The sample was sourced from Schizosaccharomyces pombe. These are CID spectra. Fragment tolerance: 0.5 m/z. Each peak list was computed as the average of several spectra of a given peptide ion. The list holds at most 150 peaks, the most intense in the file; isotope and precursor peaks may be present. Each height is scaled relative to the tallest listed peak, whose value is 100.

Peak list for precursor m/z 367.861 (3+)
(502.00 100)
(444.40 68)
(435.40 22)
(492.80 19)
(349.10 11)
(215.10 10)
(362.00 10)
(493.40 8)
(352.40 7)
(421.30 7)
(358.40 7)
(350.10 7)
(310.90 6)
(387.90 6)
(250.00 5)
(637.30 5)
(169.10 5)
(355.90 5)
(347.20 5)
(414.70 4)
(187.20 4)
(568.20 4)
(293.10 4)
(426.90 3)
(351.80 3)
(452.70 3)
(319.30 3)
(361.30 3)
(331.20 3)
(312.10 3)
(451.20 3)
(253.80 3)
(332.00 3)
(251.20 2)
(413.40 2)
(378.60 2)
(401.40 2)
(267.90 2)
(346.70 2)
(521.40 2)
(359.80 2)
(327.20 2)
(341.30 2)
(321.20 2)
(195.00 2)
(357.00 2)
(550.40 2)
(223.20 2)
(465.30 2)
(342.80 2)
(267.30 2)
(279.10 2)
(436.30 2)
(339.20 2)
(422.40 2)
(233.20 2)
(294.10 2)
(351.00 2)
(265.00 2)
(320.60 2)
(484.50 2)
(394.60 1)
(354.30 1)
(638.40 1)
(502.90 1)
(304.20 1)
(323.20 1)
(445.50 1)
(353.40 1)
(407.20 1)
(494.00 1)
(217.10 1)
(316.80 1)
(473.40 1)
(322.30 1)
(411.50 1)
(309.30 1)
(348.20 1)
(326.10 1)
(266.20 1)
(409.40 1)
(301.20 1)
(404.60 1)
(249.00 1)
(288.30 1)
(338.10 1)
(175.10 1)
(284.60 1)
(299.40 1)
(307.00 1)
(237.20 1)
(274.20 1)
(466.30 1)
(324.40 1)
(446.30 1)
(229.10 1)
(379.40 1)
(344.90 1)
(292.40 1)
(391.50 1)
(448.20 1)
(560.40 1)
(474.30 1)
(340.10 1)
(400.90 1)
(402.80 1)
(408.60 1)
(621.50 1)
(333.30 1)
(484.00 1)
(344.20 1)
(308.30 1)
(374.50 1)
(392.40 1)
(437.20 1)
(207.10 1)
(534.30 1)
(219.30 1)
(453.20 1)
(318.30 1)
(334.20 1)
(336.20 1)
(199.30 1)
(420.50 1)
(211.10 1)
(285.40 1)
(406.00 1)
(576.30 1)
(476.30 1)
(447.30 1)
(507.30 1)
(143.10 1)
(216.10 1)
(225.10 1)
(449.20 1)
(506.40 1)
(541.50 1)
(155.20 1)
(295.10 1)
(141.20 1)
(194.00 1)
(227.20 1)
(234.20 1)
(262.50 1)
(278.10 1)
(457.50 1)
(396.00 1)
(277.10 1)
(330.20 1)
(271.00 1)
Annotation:
- a2, 187.20
- b2, 215.10
- y5^2+, 319.30
- parent-18^3+, 362.00
- y3, 421.30
- y3 isotope, 422.40
- y7-18^2+, 435.40
- y7^2+, 444.40
- y8-18^2+, 492.80
- y8^2+, 502.00
- y5, 637.30
- y5 isotope, 638.40
Suggested sequence: VDLHSEFVR [99%]
Monoisotopic mass: 1100.5615 Da | Intensity explained: 51% | Cleavages seen: 4 of 8 | Protein's organism: Schizosaccharomyces pombe